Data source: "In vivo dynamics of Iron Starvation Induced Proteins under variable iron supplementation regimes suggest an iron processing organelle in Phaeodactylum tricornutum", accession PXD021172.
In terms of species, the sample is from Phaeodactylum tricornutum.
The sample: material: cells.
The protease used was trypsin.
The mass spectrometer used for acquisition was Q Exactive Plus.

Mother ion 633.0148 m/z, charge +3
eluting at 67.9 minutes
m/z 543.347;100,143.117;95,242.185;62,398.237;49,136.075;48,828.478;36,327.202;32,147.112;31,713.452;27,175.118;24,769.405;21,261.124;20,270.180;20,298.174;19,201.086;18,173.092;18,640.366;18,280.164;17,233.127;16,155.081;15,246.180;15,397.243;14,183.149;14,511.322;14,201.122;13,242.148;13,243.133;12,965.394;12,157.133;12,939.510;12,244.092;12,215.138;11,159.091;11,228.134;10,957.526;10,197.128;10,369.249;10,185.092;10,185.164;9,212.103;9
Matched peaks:
147.112: y_1
246.180: y_2
543.347: y_5
713.452: y_7
828.478: y_8
270.180: b_2
327.202: b_3
398.237: b_4
511.322: b_5
640.366: b_6
769.405: b_7
215.138: y_4-NH3^2
939.510: y_9-NH3
143.117: a_1
242.185: a_2
155.081: internal AT-H2O
173.092: internal AT
185.092: internal PS
201.086: internal EA
201.122: internal SL
228.134: internal VGA
242.148: internal GAL
243.133: internal LE
244.092: internal QD
280.164: internal IPS-H2O
298.174: internal IPS
397.243: internal PSLV
Match: [Carbamidomethyl]-LVGALEEATQDGIPSLVK
Probability correct: 75%
Other contenders: none in contention
Observed mass: 1896.023 Da